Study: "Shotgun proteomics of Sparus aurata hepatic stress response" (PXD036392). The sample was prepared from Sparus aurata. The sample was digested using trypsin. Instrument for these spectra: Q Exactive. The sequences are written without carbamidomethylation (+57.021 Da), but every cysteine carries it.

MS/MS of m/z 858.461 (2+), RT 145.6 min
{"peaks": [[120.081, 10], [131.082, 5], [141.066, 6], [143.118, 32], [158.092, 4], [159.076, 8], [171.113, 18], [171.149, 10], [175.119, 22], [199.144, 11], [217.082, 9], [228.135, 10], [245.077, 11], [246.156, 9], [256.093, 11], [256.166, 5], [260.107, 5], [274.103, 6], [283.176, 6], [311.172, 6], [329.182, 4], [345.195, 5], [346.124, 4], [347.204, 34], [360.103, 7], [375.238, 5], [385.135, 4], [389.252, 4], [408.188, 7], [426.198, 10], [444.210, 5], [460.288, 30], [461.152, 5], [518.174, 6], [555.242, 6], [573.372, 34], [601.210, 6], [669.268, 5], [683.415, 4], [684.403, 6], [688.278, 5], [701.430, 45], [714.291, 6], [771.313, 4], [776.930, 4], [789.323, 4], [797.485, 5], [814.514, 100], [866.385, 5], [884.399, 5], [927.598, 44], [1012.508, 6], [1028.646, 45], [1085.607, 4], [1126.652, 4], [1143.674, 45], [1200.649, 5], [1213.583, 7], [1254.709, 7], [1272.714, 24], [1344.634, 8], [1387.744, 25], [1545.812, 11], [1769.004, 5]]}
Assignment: GLGTDEDTILQLLTAR
Probability: 0.99
Modified residues: none
Molecular formula: C73H126N20O27
Calculated mass: 1714.9101 Da
Intensity explained: 83%
Bonds covered: 14 of 15
Order not fixed by the main ion series: G1-L2
Peak labels:
mz,ion
131.082,int(GT-CO)
141.066,int(GT-H2O)
143.118,a2
158.092,y1-NH3
159.076,int(GT)
171.113,b2
175.119,y1
217.082,int(TD)
228.135,b3
245.077,int(DE)
246.156,y2
256.093,int(GTD-H2O)
274.103,int(GTD)
311.172,b4-H2O
329.182,b4
346.124,int(TDE)
347.204,y3
360.103,int(DED)
426.198,b5-H2O
444.210,b5
460.288,y4
461.152,int(TDED)
555.242,b6-H2O
573.372,y5
683.415,y6-H2O
684.403,y6-NH3
688.278,b7
701.430,y6
771.313,b8-H2O
789.323,b8
797.485,y7-NH3
814.514,y7
884.399,b9-H2O
927.598,y8
1028.646,y9
1126.652,y10-NH3
1143.674,y10
1254.709,y11-H2O
1272.714,y11
1387.744,y12
1545.812,y14